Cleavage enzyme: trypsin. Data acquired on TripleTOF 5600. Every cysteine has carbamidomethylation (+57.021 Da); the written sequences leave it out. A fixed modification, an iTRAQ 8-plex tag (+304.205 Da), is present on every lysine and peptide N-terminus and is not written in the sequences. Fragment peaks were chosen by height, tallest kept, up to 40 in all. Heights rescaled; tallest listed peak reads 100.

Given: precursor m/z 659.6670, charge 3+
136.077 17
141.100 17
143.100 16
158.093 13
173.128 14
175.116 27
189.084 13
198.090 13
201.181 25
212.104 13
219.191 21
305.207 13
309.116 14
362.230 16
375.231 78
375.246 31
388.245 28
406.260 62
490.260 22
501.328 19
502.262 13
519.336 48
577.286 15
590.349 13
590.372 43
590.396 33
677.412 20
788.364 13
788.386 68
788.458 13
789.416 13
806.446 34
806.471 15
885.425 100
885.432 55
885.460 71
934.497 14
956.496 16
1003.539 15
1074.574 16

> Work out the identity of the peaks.
ion	m/z
y1	175.116
y3	375.231
y4	490.260
y5	577.286
y7	788.386
y8	885.432
b1	406.260
b2	519.336
b3	590.372
b4	677.412
b5	806.446
b6	934.497
y1-NH3	158.093
b2-H2O	501.328
b7-H2O	1003.539
b8-H2O	1074.574
whole tag	305.207

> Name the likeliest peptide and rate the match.
TIASEQSAPPNSN[+0.9840]SIR
P(correct): 0.99

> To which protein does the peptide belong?
Peroxidase (Ahy_B04g069825, A0A444ZDN9), residues 90 to 105.

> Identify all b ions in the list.
b1, b2, b3, b4, b5 and b6.

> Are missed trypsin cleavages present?
The peptide contains none.

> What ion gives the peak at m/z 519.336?
m/z 519.336 is b2: the first 2 residues (TI), charge 1+.